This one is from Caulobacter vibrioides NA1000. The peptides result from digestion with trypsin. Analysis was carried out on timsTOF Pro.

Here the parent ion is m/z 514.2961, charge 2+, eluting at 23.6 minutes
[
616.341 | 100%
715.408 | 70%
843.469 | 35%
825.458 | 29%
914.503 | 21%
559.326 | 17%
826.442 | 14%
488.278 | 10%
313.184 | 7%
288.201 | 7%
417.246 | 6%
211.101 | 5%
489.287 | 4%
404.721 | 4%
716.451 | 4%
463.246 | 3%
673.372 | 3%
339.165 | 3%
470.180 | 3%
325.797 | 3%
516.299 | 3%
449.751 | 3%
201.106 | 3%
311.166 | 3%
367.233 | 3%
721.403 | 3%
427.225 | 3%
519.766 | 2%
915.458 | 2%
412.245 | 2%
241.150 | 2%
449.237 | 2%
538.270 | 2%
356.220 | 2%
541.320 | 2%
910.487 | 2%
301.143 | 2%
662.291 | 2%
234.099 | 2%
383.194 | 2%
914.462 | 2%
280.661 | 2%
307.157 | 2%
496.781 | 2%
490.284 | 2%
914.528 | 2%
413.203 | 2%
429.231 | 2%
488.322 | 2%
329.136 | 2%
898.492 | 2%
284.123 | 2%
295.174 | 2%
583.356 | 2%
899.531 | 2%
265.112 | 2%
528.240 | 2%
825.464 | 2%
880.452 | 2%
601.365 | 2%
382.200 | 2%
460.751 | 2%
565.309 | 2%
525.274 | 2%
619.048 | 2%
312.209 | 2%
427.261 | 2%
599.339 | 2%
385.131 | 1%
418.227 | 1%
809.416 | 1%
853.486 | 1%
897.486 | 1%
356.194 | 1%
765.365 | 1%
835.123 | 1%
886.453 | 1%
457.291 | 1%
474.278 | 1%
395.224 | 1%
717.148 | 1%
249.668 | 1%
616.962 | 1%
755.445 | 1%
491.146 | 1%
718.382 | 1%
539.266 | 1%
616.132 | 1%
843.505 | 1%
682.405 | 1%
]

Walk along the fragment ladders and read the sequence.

Since the precursor at m/z 514.2961 has charge 2+, its neutral mass is 1026.578 Da.

The y series goes from the C-terminus, and its starting value is water plus a proton (19.018):
y2 288.201: +269.183 = a gap, perhaps L/I + R
y3 417.246: +129.045 = E
y4 488.278: +71.032 = A
y5 559.326: +71.048 = A
y6 616.341: +57.015 = G
y7 715.408: +99.067 = V
y8 843.469: +128.061 = Q
y9 914.503: +71.034 = A
MH+ minus the last y ion: 113.08 = L/I

Stepping through the b ions from the N-terminus, beginning from a proton (1.007):
b? 313.184: +312.177 = a gap of unknown composition
b? 853.486: +540.302 = a gap of unknown composition
Taking water and the last b ion from MH+ leaves 156.09 = R

From b 853.486, y 288.201 and the neutral mass: 113.09 = L/I

IAQVGAAELR matches; calculated mass 1026.582 Da. These steps cannot tell L from I.

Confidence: 0.99
Peaks accounted for:
  288.201 y2
  417.246 y3
  488.278 y4
  559.326 y5
  616.341 y6
  715.408 y7
  843.469 y8
  914.503 y9
  313.184 b3
  853.486 b9
  541.320 y5-H2O
  825.458 y8-H2O
  826.442 y8-NH3
  897.486 y9-NH3
  449.237 y9-NH3++
  295.174 b3-H2O
  395.224 b4-NH3
  356.194 AQVG internal